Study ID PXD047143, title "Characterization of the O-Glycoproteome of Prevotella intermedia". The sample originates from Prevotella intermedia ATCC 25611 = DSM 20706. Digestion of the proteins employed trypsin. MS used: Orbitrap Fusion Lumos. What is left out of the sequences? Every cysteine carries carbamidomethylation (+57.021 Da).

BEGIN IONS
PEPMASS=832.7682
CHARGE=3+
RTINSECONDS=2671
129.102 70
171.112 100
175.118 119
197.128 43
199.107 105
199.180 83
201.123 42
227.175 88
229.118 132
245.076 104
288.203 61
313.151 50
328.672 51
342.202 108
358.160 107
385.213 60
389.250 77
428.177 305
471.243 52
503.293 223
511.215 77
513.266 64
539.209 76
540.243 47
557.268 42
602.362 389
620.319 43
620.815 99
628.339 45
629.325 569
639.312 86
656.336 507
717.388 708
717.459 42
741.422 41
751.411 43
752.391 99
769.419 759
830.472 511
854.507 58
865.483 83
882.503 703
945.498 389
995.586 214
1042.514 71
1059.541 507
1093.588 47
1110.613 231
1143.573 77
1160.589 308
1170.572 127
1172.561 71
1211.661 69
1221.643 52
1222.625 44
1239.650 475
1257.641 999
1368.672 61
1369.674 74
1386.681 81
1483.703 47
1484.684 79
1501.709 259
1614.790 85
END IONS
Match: KQEGNVLLLDEPTNDIDVNTLR
Reliability: 0.99
Precursor error: -1.6 ppm | Explained intensity: 94% | Cleavages seen: 17 of 21 | Source protein: Energy-dependent translational throttle protein EttA (ettA, A0A246EX97) | Residues: 471-492 | Taxon: Prevotella intermedia | Observed mass: 2495.283 Da
Fragment assignments: {"175.12": "y1", "288.20": "y2", "389.25": "y3", "503.29": "y4", "602.36": "y5", "717.39": "y6", "830.47": "y7", "945.50": "y8", "1059.54": "y9", "1160.59": "y10", "1257.64": "y11", "629.33": "y11++", "1386.68": "y12", "1501.71": "y13", "1614.79": "y14", "557.27": "b5", "656.34": "b6", "328.67": "b6++", "769.42": "b7", "385.21": "b7++", "882.50": "b8", "995.59": "b9", "1110.61": "b10", "1239.65": "b11", "1042.51": "y9-NH3", "620.32": "y11-H2O++", "620.82": "y11-NH3++", "1368.67": "y12-H2O", "1483.70": "y13-H2O", "1484.68": "y13-NH3", "540.24": "b5-NH3", "639.31": "b6-NH3", "751.41": "b7-H2O", "752.39": "b7-NH3", "865.48": "b8-NH3", "1093.59": "b10-NH3", "1221.64": "b11-H2O", "1222.63": "b11-NH3", "628.34": "a6", "741.42": "a7", "854.51": "a8", "1211.66": "a11", "171.11": "int. PT-CO", "199.11": "int. PT", "199.18": "int. LL-CO", "201.12": "int. LD-CO", "227.18": "int. LL", "229.12": "int. LD", "245.08": "int. DE", "313.15": "int. PTN", "342.20": "int. LLD", "358.16": "int. LDE", "428.18": "int. PTND", "471.24": "int. LLDE", "1369.67": "y12-H2O isotope"}